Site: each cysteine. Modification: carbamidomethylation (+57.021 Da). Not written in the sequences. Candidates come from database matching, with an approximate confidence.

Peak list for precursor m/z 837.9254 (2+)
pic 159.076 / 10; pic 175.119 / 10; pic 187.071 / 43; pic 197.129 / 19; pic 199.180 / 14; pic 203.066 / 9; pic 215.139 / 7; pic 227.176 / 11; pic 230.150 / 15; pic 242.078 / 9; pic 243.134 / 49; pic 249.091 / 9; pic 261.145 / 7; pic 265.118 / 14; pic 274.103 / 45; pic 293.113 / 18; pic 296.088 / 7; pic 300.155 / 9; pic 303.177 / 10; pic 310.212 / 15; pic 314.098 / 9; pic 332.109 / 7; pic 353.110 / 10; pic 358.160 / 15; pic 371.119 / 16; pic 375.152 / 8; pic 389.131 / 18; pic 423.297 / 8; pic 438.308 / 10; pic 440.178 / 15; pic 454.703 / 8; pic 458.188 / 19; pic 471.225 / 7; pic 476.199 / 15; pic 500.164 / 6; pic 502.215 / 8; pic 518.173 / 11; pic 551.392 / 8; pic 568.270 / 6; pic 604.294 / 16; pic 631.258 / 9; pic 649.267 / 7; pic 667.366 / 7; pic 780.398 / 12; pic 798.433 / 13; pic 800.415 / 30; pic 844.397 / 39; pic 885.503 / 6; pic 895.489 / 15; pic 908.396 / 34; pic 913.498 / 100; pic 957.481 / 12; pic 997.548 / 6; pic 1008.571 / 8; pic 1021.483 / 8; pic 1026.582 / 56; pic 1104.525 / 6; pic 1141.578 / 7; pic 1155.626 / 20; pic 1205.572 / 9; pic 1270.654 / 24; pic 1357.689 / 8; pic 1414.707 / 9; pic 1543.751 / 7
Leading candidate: SGETTKPVIIEDSGEL
Conf.: very strong, 99%
Modified residues: none
Formula: C71H119N17O29
Calculated monoisotopic mass: 1673.8360 Da
Cleavages seen: 12 of 15
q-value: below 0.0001
From protein: Peptidyl-prolyl cis-trans isomerase (EHI_083580, C4M942)
Protein positions: 184-199
Measured neutral mass: 1673.836 Da
Ions assigned:
pic 159.076 / 10 (internal GE-CO); pic 175.119 / 10 (none); pic 187.071 / 43 (internal GE); pic 197.129 / 19 (internal PV); pic 199.180 / 14 (internal II-CO); pic 203.066 / 9 (internal DS); pic 215.139 / 7 (none); pic 227.176 / 11 (internal II); pic 230.150 / 15 (internal TK); pic 242.078 / 9 (none); pic 243.134 / 49 (y2-H2O+); pic 249.091 / 9 (none); pic 261.145 / 7 (y2+); pic 265.118 / 14 (none); pic 274.103 / 45 (b3+); pic 293.113 / 18 (none); pic 296.088 / 7 (none); pic 300.155 / 9 (y3-H2O+); pic 303.177 / 10 (none); pic 310.212 / 15 (internal PVI); pic 314.098 / 9 (internal EDS-H2O); pic 332.109 / 7 (internal EDS); pic 353.110 / 10 (none); pic 358.160 / 15 (internal IED); pic 371.119 / 16 (none); pic 375.152 / 8 (b4+); pic 389.131 / 18 (internal EDSG); pic 423.297 / 8 (internal PVII); pic 438.308 / 10 (internal KPVI); pic 440.178 / 15 (none); pic 454.703 / 8 (none); pic 458.188 / 19 (b5-H2O+); pic 471.225 / 7 (none); pic 476.199 / 15 (b5+); pic 500.164 / 6 (none); pic 502.215 / 8 (y5-H2O+); pic 518.173 / 11 (none); pic 551.392 / 8 (none); pic 568.270 / 6 (none); pic 604.294 / 16 (b6+); pic 631.258 / 9 (y6-H2O+); pic 649.267 / 7 (y6+); pic 667.366 / 7 (internal PVIIED); pic 780.398 / 12 (none); pic 798.433 / 13 (none); pic 800.415 / 30 (b8+); pic 844.397 / 39 (none); pic 885.503 / 6 (a9+); pic 895.489 / 15 (b9-H2O+); pic 908.396 / 34 (none); pic 913.498 / 100 (b9+); pic 957.481 / 12 (none); pic 997.548 / 6 (none); pic 1008.571 / 8 (b10-H2O+); pic 1021.483 / 8 (none); pic 1026.582 / 56 (b10+); pic 1104.525 / 6 (none); pic 1141.578 / 7 (none); pic 1155.626 / 20 (b11+); pic 1205.572 / 9 (none); pic 1270.654 / 24 (b12+); pic 1357.689 / 8 (b13+); pic 1414.707 / 9 (b14+); pic 1543.751 / 7 (b15+)

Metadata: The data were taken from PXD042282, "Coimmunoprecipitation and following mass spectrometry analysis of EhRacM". The sample originates from Entamoeba histolytica HM-1:IMSS. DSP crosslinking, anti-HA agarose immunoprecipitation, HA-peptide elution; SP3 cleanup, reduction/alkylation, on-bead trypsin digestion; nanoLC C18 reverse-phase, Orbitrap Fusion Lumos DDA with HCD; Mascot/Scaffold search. The sample: strain: HM-1:IMSS; material: trophozoites; genotype: HA-EhRacM overexpression; treatment: DSP crosslinking; medium: BIS medium; extract: anti-HA co-immunoprecipitation eluate. The digestion used trypsin. Mass spectrometer: Orbitrap Fusion Lumos.